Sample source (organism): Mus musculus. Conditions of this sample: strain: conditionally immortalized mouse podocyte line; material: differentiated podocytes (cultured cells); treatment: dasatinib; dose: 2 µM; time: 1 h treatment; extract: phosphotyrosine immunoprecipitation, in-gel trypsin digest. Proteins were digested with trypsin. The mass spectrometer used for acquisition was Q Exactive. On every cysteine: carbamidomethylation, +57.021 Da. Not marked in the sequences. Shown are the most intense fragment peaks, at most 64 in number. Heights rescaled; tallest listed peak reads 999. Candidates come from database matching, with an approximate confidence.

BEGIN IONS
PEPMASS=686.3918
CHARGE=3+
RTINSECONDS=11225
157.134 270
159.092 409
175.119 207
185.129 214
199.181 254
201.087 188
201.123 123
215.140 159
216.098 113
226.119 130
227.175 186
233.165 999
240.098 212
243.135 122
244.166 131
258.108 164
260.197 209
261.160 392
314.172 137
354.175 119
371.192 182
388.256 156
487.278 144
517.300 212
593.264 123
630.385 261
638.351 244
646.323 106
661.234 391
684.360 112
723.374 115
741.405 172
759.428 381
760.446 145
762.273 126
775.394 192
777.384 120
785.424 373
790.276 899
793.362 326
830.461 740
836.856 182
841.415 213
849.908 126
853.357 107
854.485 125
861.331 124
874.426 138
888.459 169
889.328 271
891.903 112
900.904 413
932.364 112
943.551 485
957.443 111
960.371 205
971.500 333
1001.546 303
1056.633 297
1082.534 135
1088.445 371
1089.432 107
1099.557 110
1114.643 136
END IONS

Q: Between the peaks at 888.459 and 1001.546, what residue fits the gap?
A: The gap comes to 113.087. The residue that fits is leucine or isoleucine (L/I), residue mass 113.084.

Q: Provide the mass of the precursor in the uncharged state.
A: 2056.154 Da; that is (m/z − 1.00728) times 3.

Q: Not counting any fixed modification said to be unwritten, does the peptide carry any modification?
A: No reportable modification.

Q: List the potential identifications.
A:
#1 FLEQQNKILLAELEQLK, 99%

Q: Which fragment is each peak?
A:
260.20	y2
388.26	y3
517.30	y4
630.39	y5
759.43	y6
830.46	y7
943.55	y8
1056.63	y9
261.16	b2
646.32	b5
888.46	b7
1001.55	b8
233.17	a2
314.17	internal-LAE
371.19	internal-LEQ

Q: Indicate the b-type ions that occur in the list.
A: b2, b5, b7 and b8.

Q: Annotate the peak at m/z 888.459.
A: It is b7 at m/z 888.459: the first 7 residues (FLEQQNK), charge 1+.